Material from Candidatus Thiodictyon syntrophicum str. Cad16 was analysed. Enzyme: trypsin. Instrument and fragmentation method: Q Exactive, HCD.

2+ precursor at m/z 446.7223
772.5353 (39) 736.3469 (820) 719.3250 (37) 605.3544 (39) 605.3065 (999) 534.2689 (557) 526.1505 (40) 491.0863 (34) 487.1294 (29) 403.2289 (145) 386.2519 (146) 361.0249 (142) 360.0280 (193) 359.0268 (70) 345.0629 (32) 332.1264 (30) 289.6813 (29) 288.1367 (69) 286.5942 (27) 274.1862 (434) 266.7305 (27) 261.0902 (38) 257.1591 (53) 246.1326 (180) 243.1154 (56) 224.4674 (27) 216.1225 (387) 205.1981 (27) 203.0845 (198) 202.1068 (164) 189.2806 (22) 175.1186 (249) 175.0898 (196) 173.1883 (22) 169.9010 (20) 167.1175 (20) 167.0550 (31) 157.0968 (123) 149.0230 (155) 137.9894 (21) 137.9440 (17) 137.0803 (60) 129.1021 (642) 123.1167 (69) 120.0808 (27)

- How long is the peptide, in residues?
  Residues: 8.

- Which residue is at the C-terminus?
  Arginine, symbol R.

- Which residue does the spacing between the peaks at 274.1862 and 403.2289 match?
  A residue mass of 129.0426, that of glutamate (E), matches the observed gap of 129.0427.

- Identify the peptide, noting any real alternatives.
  {"GVMAMEVR": 0.99}

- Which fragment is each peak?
  y5 605.3065; y6 736.3469; a2 129.1021; y4 534.2689; y2 274.1862; y1 175.1186; internal MA 203.0845; internal MA-CO 175.0898; y3 403.2289; b2 157.0968; b3 288.1367; y2-NH3 257.1591; internal ME 261.0902; y6-NH3 719.3250; internal AME 332.1264

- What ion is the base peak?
  For m/z 605.3065, the assignment is y5: the last 5 residues (AMEVR), charge 1+.

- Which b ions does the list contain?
  b2 and b3.

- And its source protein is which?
  Uncharacterized protein (THSYN_18700, A0A2K8UB13), residues 133 to 140 (shared; other genes: 1).